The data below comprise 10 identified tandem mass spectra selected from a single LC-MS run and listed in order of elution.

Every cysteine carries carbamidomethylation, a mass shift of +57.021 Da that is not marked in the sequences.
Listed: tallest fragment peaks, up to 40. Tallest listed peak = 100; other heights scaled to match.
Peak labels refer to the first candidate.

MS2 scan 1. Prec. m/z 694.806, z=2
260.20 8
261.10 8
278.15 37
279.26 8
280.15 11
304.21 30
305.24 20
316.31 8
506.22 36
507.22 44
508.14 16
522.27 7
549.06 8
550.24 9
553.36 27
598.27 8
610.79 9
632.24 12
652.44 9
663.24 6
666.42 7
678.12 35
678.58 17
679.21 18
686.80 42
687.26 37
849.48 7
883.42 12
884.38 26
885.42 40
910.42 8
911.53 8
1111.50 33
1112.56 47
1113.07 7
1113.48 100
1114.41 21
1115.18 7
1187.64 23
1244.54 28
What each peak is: y2 +MK 278.15 | y8 883.42 | b2 +RF 304.21 | b4 +SD 506.22 | b10 1111.50 | y2-H2O 260.20 | b6-NH3 663.24
Rank 1: RFSDSSTQSDMK - high, 90%

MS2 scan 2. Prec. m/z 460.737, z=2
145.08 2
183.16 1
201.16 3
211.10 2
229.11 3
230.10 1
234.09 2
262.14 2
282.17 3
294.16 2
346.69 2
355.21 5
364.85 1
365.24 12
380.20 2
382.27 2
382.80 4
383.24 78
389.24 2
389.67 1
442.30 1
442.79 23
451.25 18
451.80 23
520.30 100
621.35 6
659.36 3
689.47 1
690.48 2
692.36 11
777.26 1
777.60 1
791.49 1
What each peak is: y2 +FK 294.16 | y4 +PE 520.30 | y5 +T 621.35 | y6 +A 692.36 | b2 +EV 229.11 | b3-H2O 282.17 | b4-H2O 383.24 | a2 201.16 | precursor-H2O^2 451.80
Rank 1: EVATPEFK - very high, 99%

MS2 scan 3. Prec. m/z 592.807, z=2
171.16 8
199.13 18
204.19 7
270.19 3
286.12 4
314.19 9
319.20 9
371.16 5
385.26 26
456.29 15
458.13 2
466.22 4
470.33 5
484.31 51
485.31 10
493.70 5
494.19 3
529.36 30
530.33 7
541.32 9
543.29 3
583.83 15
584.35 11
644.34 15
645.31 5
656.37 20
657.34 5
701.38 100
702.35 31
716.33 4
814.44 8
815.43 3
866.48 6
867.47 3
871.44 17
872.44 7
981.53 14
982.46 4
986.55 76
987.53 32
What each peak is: y2 +GK 204.19 | y3 +D 319.20 | y5 +PI 529.36 | y6 +D 644.34 | y7 +G 701.38 | y8 +L 814.44 | y9 +G 871.44 | y10 +D 986.55 | y10^2 493.70 | y11^2 +V 543.29 | b2 +VV 199.13 | b3 +D 314.19 | b4 +G 371.16 | b5 +L 484.31 | b6 +G 541.32 | b7 +D 656.37 | b9 +PI 866.48 | b10 +D 981.53 | b5-H2O 466.22 | a2 171.16 | a3 286.12 | a5 456.29 | precursor-H2O^2 583.83 | b5 13C 485.31 | y5 13C 530.33 | y6 13C 645.31 | b7 13C 657.34 | y7 13C 702.35 | y8 13C 815.43 | b9 13C 867.47 | y9 13C 872.44 | b10 13C 982.46 | y10 13C 987.53
Rank 1: VVDGLGDPIDGK - very high, 99%

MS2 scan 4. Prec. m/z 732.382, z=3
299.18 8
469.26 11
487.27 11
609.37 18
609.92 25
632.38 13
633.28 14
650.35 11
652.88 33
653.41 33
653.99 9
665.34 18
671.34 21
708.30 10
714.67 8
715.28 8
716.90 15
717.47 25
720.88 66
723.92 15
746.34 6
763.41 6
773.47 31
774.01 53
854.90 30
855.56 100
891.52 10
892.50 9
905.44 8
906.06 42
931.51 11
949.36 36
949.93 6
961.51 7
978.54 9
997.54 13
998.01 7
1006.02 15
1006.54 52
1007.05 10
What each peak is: y12^2 609.37 | y13^2 +S 652.88 | y14^2 +Q 716.90 | y15^2 +L 773.47 | y16^2 +Y 854.90 | y17^2 +T 905.44 | y18^2 +S 949.36 | y19^2 +N 1006.02 | y19^3 671.34 | b3 +ALN 299.18 | b5 +ST 487.27 | b7 +YL 763.41 | b8 +Q 891.52 | b9 +S 978.54 | b5-H2O 469.26 | b6-H2O 632.38 | b7-NH3 746.34 | b9-NH3 961.51 | b6-NH3 or y18^3 633.28 | b6 or b12^2 650.35
Rank 1: ALNSTYLQSPSHPVGQSLPAK - high, 90%

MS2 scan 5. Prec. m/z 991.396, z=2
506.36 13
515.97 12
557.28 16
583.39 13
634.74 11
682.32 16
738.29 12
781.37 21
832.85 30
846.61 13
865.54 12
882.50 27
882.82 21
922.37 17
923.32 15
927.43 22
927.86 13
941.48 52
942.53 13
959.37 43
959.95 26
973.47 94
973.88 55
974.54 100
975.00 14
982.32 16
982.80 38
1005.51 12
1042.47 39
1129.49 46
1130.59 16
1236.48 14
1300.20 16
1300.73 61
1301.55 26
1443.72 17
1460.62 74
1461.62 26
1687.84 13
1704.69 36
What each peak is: y4 506.36 | y6 +M[+15.9949]Q 781.37 | y7 +C 941.48 | y8 +T 1042.47 | y9 +S 1129.49 | y11 +GN 1300.73 | y12 +C 1460.62 | y14^2 +GF 832.85 | y15^2 +V 882.50 | b6 682.32 | b15 1704.69 | b9-H2O 922.37 | precursor-H2O^2 982.80 | y7 13C 942.53 | y9 13C 1130.59 | y11 13C 1301.55 | y12 13C 1461.62
Rank 1: MSVGFCGNSTCM[+15.9949]QEVMK - high, 95%

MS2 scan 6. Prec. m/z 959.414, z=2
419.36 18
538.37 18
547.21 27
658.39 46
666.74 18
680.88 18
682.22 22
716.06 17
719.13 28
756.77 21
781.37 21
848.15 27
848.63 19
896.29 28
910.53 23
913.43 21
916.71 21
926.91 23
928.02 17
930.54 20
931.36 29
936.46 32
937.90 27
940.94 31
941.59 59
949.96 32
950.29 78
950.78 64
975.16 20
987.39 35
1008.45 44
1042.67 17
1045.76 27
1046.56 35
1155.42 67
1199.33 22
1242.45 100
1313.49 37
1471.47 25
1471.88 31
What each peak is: y5 547.21 | y7 +GD 719.13 | y8 +E 848.15 | y9 +C 1008.45 | y10 +F 1155.42 | y11 +S 1242.45 | y12 +A 1313.49 | y14 +GT 1471.88 | b9 910.53 | b11 +CE 1199.33 | b7-H2O 658.39 | a4 419.36 | precursor-H2O^2 950.29
Rank 1: IADFGTASFCEGDSNAQK - high, 90%

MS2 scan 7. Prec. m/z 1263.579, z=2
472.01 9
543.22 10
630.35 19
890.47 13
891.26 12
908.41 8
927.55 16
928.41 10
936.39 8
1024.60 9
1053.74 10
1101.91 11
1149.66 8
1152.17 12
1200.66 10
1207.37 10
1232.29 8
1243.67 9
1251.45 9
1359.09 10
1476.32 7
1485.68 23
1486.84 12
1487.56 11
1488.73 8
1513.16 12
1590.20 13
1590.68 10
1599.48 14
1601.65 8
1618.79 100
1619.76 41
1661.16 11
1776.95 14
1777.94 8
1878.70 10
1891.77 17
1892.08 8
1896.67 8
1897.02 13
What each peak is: y4 472.01 | y5 +A 543.22 | y6 +S 630.35 | y9 +PTV 927.55 | y12 +GSE 1200.66 | y16 1618.79 | y18 +GT 1776.95 | y19 +D 1891.77 | b8 908.41 | b15 1599.48 | b18 +PTV 1897.02 | y16-NH3 1601.65 | b8-H2O 890.47 | b11-H2O 1251.45 | b18-H2O 1878.70 | y9 13C 928.41 | y16 13C 1619.76 | y18 13C 1777.94
Rank 1: WYDAVDGTPYTGGSEPTVSAPIDK - high, 90%

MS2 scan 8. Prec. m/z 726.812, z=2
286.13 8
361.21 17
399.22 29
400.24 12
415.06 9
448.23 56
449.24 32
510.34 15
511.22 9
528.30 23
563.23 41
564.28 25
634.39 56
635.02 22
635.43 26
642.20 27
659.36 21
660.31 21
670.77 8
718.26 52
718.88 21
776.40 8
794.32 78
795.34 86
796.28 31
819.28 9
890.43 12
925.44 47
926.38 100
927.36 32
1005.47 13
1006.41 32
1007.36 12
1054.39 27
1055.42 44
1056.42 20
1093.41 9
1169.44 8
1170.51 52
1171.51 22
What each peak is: y2 +WR 361.21 | y3 +S 448.23 | y4 +D 563.23 | y5 +A 634.39 | y6 +C 794.32 | y7 +M 925.44 | y8 +E 1054.39 | y9 +D 1169.44 | y11^2 +GL 670.77 | b4 399.22 | b5 +E 528.30 | b6 +M 659.36 | b7 +C 819.28 | b8 +A 890.43 | b9 +D 1005.47 | y6-H2O 776.40 | b5-H2O 510.34 | precursor-H2O^2 718.26
Rank 1: LGLDEMCADSWR - very high, 99%

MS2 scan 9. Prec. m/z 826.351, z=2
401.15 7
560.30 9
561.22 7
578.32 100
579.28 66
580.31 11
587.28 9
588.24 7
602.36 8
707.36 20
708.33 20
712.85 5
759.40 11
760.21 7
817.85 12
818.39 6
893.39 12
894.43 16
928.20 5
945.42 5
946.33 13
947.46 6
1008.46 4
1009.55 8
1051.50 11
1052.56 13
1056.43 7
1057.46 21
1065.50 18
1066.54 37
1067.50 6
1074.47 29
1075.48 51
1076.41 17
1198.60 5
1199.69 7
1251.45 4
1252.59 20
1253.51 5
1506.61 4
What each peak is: y5 578.32 | y6 +E 707.36 | y7 +W 893.39 | y8 +D 1008.46 | y9 +G 1065.50 | y10 +W 1251.45 | b4 401.15 | b5 +W 587.28 | b7 +GD 759.40 | b8 +W 945.42 | b9 +E 1074.47 | y5-H2O 560.30 | b9-H2O 1056.43 | b9-NH3 1057.46 | b7 13C 760.21
Rank 1: LDGDWGDWEPGNYK - high, 90%

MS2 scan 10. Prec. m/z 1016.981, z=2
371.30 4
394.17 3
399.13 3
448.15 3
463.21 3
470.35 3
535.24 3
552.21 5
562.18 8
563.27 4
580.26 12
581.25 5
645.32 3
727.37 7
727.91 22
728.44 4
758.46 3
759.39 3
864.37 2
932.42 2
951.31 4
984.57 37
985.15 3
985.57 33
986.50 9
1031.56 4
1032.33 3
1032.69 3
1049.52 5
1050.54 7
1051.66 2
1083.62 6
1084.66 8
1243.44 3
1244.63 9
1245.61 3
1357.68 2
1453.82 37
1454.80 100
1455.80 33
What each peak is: y6 645.32 | y7 +I 758.46 | y9 +PE 984.57 | y10 +V 1083.62 | y13 +PLC 1453.82 | y13^2 727.37 | b3 +YDD 394.17 | b5 +SV 580.26 | b9 1049.52 | b4-H2O 463.21 | b5-H2O 562.18 | b8-H2O 932.42 | b9-H2O 1031.56 | a5 552.21 | b5 13C 581.25
Rank 1: YDDSVPLCVPEINADVAR - high, 90%

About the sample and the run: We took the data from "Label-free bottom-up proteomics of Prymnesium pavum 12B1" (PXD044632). The sample was taken from Prymnesium parvum. Recorded for this sample: strain: 12B1; material: lyophilized cell pellet; extract: tryptic peptides (urea/SDS lysate). The protease used was trypsin. The spectra come from Orbitrap Fusion, and fragmentation was by CID. The fragment scans are low resolution (about ±0.5 m/z).